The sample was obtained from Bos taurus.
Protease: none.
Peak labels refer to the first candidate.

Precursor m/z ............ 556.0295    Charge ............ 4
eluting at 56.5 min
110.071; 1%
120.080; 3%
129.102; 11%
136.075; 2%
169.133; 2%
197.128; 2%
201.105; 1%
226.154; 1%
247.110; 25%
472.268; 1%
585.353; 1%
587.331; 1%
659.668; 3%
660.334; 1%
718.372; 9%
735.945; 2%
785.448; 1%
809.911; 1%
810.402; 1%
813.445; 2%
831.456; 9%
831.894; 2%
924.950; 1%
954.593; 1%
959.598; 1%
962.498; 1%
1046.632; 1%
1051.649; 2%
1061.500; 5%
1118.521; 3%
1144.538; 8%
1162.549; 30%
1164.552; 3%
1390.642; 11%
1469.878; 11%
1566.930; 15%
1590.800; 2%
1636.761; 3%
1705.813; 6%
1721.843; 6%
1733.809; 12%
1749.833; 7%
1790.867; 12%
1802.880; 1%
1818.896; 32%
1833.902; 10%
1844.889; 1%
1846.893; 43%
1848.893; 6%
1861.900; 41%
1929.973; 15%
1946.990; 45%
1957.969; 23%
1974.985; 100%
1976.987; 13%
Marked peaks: 1974.985 -> b17; 1946.990 -> a17; 1846.893 -> y16-18; 1861.900 -> b16; 1162.549 -> b10; 247.110 -> y2; 1957.969 -> b17-17; 1790.867 -> b15; 1390.642 -> b12; 1833.902 -> a16; 718.372 -> y6; 831.456 -> y7; 1144.538 -> b10-18; 1061.500 -> b9; 226.154 -> b2; 1844.889 -> b16-17; 587.331 -> y5; 962.498 -> y8; 472.268 -> internal LMRA
Proposed peptides:
1) KPMSQMRMATPMLMRALPM, very strong
PTMs: none
Molecular formula: C93H165N27O23S6
Precursor error: -0.3 ppm
Explained intensity: 68%
Bond coverage: 10 of 18
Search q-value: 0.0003
Neutral mass: 2220.089 Da
Order not fixed by the main ion series: K1-P2, M3-A9, P18-M19